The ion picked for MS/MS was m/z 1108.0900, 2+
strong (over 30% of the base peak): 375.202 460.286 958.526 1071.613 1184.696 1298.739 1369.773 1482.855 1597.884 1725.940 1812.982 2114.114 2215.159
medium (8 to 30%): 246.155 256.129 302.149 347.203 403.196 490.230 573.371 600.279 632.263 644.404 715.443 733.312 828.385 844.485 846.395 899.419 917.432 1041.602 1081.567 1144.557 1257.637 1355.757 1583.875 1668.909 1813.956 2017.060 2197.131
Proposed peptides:
  TPGFSGADLANLINEAAILTAR - high
Modifications: none; Formula: C97H159N27O32; Calculated mass: 2214.1644 Da; Precursor mass error: +0.5 ppm; Bonds covered: 20 of 21; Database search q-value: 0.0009; Precursor neutral mass: 2214.165 Da
Labelled peaks:
246.155,y2
256.129,b3
302.149,internal PGF
347.203,y3
375.202,a4
403.196,b4
460.286,y4
490.230,b5
573.371,y5
600.279,b7-H2O
644.404,y6
715.443,y7
733.312,b8
828.385,b9-H2O
844.485,y8
846.395,b9
899.419,b10-H2O
917.432,b10
958.526,y9
1071.613,y10
1144.557,b12
1184.696,y11
1257.637,b13
1298.739,y12
1369.773,y13
1482.855,y14
1597.884,y15
1668.909,y16
1725.940,y17
1812.982,y18
2017.060,y20
2114.114,y21
2215.159,parent

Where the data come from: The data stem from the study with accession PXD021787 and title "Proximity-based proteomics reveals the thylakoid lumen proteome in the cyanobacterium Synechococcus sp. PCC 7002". Species in the dataset: Synechococcus sp. and Picosynechococcus sp. PCC 7002. Recorded for this sample: strain: PCC 7002; material: cells; medium: A+ medium, 37 °C, continuous light; treatment: biotin-phenol 2.5 mM 30 min then H2O2 10 mM 1 min (APEX2 labelling); extract: streptavidin enrichment of biotinylated proteins, on-bead trypsin digest. Proteins were digested with trypsin. The data come from Q Exactive HF-X. Fragment m/z values are singly charged equivalents where a charge could be assigned, and as recorded otherwise.